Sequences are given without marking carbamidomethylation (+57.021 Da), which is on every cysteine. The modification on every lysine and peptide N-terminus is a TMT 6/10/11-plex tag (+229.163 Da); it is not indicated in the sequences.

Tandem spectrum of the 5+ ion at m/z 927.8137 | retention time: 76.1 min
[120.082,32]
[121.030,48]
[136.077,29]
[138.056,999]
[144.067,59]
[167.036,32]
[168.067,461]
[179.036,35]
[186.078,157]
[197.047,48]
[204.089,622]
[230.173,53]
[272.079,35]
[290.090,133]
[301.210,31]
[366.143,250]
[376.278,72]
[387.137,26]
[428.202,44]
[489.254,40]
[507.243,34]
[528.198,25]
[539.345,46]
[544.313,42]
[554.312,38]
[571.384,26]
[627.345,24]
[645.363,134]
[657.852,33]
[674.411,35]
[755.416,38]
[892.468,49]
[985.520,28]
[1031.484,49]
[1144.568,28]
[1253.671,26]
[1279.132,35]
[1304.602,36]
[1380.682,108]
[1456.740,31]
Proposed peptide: AWGTPCELCPSVNTSEYK, glycosylated (about 2077 Da of glycan, composition uncertain), taking the precursor as the M+1 isotope peak, probable, 90%
Precursor neutral mass: 4634.032 Da
Assigned peaks: 376.278 y1; 539.345 y2; 755.416 y4; 1253.671 y9; 301.210 b1; 544.313 b3; 645.363 b4; 1031.484 b7; 1144.568 b8; 1304.602 b9; 627.345 b4-H2O; 138.056 oxonium HexNAc fragment; 144.067 oxonium HexNAc fragment; 168.067 oxonium HexNAc-2H2O; 186.078 oxonium HexNAc-H2O; 204.089 oxonium HexNAc; 366.143 oxonium HexHexNAc; 528.198 oxonium Hex2HexNAc; 1279.132 Y0++; 1380.682 Y1++; 387.137 int(PCE); 136.077 imm. Y; 230.173 cleaved tag

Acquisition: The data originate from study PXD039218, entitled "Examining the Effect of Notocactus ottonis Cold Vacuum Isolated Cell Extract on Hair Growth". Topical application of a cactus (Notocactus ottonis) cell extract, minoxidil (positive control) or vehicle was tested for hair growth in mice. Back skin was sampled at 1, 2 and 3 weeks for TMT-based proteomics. Skin proteins extracted, FASP trypsin digestion, TMT 10-plex labelling, basic pH reversed-phase stage-tip fractionation into 12 fractions, LC-MS/MS on Q Exactive. Sample conditions: organism: Mus musculus; material: skin; treatment: vehicle (propylene glycol, ethanol, water); time: 1 week; fraction: 4. Proteolytic enzyme: trypsin. Acquisition: HCD on Q Exactive.